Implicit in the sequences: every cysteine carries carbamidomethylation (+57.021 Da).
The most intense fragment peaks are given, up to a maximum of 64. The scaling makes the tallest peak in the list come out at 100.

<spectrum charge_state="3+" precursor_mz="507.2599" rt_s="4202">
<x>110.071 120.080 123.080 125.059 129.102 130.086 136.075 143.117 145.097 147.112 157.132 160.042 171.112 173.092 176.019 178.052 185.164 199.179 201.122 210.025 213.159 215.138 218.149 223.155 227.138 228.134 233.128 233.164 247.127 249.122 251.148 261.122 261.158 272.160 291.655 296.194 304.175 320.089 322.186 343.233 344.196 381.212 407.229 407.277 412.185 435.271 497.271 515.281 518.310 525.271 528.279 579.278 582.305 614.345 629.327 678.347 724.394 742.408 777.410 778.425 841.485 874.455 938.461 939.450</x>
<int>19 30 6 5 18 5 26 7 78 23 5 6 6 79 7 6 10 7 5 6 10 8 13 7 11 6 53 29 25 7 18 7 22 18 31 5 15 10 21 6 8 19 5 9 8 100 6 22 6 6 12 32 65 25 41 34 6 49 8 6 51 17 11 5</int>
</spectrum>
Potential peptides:
#1 HLALM(ox)PYVGDM(ox)LK	99%
Mods: oxidation on M5 and oxidation on M11
Formula: C68H110N16O19S2
Calculated mass: 1518.7575 Da
Precursor error: +0.3 ppm
Bonds covered: 8 of 12
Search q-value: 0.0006
Observed mass: 1518.758 Da
Residues the ladder does not order: H1-L2, P6-Y7, G9-D10, M11-L12
Marked peaks:
147.112	y1
407.229	y3
579.278	y5
678.347	y6
938.461	y8
251.148	b2
322.186	b3
435.271	b4
582.305	b5
291.655	b5++
129.102	y1-H2O
130.086	y1-NH3
343.233	y3-CH4SO
515.281	y5-CH4SO
614.345	y6-CH4SO
777.410	y7-CH4SO
304.175	b3-H2O
518.310	b5-CH4SO
778.425	b7-CH4SO
223.155	a2
407.277	a4
320.089	internal-GDM(ox)
110.071	H immonium
136.075	Y immonium

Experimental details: Experimental condition: organism: bacterioplankton community (unclassified bacteria); material: seawater, 0.2-3 µm filter fraction (free-living bacteria); setting: coastal North Sea, 1 m depth, spring phytoplankton bloom; time: sampling day 7; time of day: 9 pm (late); fraction: gel slice 20. Cleavage enzyme: trypsin. Fragment spectra were generated by HCD and measured on Q Exactive.